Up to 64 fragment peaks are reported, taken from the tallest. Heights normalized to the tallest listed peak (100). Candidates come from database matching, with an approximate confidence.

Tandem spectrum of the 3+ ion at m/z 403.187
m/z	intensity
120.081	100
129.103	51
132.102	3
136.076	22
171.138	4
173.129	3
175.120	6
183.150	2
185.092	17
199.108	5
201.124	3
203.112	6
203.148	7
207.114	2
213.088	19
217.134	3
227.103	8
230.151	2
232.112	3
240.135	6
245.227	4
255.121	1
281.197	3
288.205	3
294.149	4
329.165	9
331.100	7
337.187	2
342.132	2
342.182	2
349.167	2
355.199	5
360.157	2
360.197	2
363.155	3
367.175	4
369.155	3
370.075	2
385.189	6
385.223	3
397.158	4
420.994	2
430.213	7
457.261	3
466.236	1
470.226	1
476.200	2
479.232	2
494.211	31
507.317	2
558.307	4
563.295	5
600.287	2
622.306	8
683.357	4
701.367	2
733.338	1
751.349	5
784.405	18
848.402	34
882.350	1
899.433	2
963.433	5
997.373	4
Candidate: FPDPEKPCKM[Oxidation]
Reliability: 0.99
Mods: oxidation on M10
Calculated mass: 1206.5413 Da
Bond coverage: 7 of 9
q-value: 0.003
Source protein: ATPase GET3 (GET3, O43681)
Protein positions: 282-291
Measured neutral mass: 1206.539 Da
Residues whose order the peaks leave open: F1-P2, K9-M10
Fragment matches:
120.081	100	imm. F
129.103	51	?
132.102	3	?
136.076	22	?
171.138	4	?
173.129	3	?
175.120	6	?
183.150	2	?
185.092	17	int. PD-CO
199.108	5	int. PE-CO
201.124	3	?
203.112	6	?
203.148	7	?
207.114	2	?
213.088	19	int. PD
217.134	3	a2
227.103	8	int. PE
230.151	2	y2-CH4SO
232.112	3	int. CK
240.135	6	?
245.227	4	?
255.121	1	?
281.197	3	?
288.205	3	?
294.149	4	y2
329.165	9	int. KPC
331.100	7	?
337.187	2	int. PEK-H2O
342.132	2	int. DPE
342.182	2	?
349.167	2	b6-NH3^2
355.199	5	int. PEK
360.157	2	b3
360.197	2	?
363.155	3	?
367.175	4	y6-H2O^2
369.155	3	?
370.075	2	?
385.189	6	?
385.223	3	?
397.158	4	y3
420.994	2	?
430.213	7	y4-CH4SO
457.261	3	int. KPCK
466.236	1	?
470.226	1	int. DPEK
476.200	2	y4-H2O
479.232	2	?
494.211	31	y4
507.317	2	?
558.307	4	y5-CH4SO
563.295	5	?
600.287	2	?
622.306	8	y5
683.357	4	int. PEKPCK
701.367	2	?
733.338	1	y6-H2O
751.349	5	y6
784.405	18	y7-CH4SO
848.402	34	y7
882.350	1	?
899.433	2	y8-CH4SO
963.433	5	y8
997.373	4	?

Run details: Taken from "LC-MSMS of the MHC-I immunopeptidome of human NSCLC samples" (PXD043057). Sample: Homo sapiens. Recorded for this sample: material: lung tumor tissue; clinical group: non-small cell lung carcinoma; extract: MHC class I immunoprecipitation (W6/32), eluted peptides. The peptides were not produced by a protease digestion step. Note that the instrument was orbitrap.